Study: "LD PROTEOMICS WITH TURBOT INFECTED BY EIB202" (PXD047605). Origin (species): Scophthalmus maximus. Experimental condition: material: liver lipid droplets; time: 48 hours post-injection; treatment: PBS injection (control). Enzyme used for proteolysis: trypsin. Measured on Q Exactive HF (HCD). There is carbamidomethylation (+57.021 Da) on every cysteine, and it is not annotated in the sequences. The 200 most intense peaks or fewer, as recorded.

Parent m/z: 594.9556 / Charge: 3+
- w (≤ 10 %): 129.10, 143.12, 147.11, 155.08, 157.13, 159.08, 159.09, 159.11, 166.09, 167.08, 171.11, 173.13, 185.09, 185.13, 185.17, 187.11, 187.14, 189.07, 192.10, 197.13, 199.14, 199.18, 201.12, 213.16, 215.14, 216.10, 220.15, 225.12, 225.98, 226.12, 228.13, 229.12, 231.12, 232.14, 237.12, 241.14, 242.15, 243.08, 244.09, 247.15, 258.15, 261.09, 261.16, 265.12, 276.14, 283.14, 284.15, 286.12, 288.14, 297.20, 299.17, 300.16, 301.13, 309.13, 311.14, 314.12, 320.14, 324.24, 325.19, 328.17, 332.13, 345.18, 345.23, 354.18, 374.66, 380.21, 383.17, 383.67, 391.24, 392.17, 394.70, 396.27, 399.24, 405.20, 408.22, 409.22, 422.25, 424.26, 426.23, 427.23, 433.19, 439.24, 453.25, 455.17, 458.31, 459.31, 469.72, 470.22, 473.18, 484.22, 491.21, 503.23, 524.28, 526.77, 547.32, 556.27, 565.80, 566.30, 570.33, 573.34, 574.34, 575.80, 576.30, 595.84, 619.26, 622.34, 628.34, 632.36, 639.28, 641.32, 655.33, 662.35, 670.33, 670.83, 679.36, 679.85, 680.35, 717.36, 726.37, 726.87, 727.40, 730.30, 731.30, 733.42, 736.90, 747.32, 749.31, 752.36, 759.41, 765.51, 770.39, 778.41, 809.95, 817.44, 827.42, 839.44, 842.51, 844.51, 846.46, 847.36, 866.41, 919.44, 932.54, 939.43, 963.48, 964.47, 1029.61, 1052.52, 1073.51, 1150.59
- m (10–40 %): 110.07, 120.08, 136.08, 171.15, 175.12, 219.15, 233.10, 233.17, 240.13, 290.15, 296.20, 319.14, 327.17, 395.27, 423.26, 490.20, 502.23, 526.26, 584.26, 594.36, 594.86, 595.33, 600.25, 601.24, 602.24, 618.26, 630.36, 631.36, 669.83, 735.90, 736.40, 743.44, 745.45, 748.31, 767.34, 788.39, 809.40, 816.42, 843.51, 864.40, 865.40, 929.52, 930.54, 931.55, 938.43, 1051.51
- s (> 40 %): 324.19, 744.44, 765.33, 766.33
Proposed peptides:
* EMALGMVIGELHPDDR	almost certain, 98%
Modifications: none
Calculated mass: 1781.8440 Da
Precursor mass error: +0.5 ppm
Intensity explained: 13%
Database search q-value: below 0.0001
Observed mass: 1781.845 Da
Residues the ladder does not order: E1-M2, G5-M6, G9-E10, P13-D14
Peak annotations: y1 (175.12); y2 (290.15); y5 (639.28); y6 (752.36); y8 (938.43); y8++ (469.72); y9 (1051.51); y9++ (526.26); y10 (1150.59); y10++ (575.80); y12++ (669.83); y13++ (726.37); b2 (261.09); b3 (332.13); b12++ (641.32); y5-H2O++ (311.14); y13-H2O++ (717.36); b2-H2O (243.08); b3-H2O (314.12); b5-H2O (484.22); a2 (233.10); Imm-H (110.07); y8++ iso1 (470.22); y9++ iso1 (526.77); y10++ iso1 (576.30); y12++ iso1 (670.33); y12++ iso2 (670.83); y13++ iso1 (726.87); y8 iso1 (939.43); y9 iso1 (1052.52)
Further peaks fit a co-eluting peptide: ASVSVLGDILGR [z=2] - b2 (159.08); y2 (232.14); b3 (258.15); b4 (345.18); y4 (458.31); y6 (630.36); y7 (743.44); y8 (842.51)